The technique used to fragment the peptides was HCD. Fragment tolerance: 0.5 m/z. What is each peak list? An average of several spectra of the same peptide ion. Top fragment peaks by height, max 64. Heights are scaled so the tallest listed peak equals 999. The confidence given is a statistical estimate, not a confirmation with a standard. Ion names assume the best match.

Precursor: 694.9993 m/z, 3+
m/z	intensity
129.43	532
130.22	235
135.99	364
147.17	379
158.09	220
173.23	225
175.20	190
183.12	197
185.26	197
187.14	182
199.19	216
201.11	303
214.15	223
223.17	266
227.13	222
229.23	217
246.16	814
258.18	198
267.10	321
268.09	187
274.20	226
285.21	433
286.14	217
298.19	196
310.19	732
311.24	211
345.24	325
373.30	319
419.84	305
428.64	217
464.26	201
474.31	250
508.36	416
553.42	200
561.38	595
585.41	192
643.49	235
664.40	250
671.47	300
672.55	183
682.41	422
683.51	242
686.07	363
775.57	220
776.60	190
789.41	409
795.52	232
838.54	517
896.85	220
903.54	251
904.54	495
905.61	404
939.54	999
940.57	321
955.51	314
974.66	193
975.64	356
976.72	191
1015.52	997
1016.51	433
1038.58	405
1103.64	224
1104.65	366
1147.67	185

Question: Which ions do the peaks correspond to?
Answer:
y1 147.17
y3^2 187.14
a2 246.16
y2-H2O 258.18
b2 274.20
b3 345.24
y3 373.30
y4 474.31
y9^2 508.36
y5-H2O 585.41
y7 789.41
b16^2 904.54
b8 955.51
y9 1015.52
y9+i 1016.51
b10-H2O 1147.67

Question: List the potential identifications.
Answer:
- C(+57.02)LAIC(+57.02)HTVLPEGEETPEK (confident, 99%)

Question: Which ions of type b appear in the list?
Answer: b2, b3, b8 and b16.

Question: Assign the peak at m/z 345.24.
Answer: mz=345.24; ion=b3; description=the first 3 residues (CLA), charge 1+

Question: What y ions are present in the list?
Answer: y1, y3, y4, y7 and y9.